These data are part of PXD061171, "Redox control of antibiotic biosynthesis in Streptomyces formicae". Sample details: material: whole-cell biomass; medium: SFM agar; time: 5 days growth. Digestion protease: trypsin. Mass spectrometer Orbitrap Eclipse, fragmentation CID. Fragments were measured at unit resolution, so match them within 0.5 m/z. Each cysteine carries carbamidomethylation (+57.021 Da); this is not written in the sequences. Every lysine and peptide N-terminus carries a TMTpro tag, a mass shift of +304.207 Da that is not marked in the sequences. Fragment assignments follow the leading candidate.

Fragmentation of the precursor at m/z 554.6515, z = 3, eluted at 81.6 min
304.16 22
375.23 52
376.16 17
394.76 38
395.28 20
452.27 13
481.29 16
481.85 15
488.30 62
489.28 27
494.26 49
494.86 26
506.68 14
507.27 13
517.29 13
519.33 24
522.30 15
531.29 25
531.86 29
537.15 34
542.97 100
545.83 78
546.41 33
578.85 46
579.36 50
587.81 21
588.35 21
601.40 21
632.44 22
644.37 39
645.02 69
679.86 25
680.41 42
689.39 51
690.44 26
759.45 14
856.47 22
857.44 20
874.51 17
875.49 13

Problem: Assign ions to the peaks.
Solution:
  304.16 y2+
  375.23 y3+
  488.30 y4+
  601.40 y5+
  759.45 y7+
  874.51 y8+
  519.33 b2+
  632.44 b3+
  689.39 b4+
  452.27 b6++
  531.29 b8++
  587.81 b9++
  644.37 b10++
  679.86 b11++
  856.47 y8-H2O+
  522.30 b8-H2O++
  578.85 b9-H2O++
  376.16 y3+ M+1
  489.28 y4+ M+1
  690.44 b4+ M+1

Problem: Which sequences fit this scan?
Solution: {"DVLGVDGTLLAER": "confident, 99%"}